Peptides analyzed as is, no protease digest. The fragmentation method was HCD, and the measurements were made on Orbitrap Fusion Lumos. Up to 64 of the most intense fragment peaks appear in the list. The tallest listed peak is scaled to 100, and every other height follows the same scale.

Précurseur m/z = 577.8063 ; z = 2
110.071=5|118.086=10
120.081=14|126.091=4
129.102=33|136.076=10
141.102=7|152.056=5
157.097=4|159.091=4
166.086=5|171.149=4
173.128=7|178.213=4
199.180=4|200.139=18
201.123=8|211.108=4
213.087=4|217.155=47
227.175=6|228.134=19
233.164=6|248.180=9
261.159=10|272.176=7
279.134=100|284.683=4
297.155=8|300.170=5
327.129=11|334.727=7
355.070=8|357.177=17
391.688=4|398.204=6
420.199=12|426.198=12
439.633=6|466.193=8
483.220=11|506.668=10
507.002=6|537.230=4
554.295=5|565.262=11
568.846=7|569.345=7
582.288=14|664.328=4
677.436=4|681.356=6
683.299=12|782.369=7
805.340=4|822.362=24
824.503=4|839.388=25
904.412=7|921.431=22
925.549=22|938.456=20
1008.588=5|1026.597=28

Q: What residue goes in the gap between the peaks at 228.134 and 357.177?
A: Delta = 129.043; match: glutamate (E) (residue mass 129.043).

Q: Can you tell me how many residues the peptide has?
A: The peptide is 11 residues long.

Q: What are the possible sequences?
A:
1. NLEPDNVGVVV, 0.99

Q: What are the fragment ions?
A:
118.086,y1
200.139,a2
211.108,b2-17
217.155,y2
228.134,b2
327.129,int(PDN)
357.177,b3
426.198,int(PDNV)
483.220,int(PDNVG)
582.288,int(PDNVGV)
683.299,b6
782.369,b7
822.362,b8-17
839.388,b8
921.431,b9-17
938.456,b9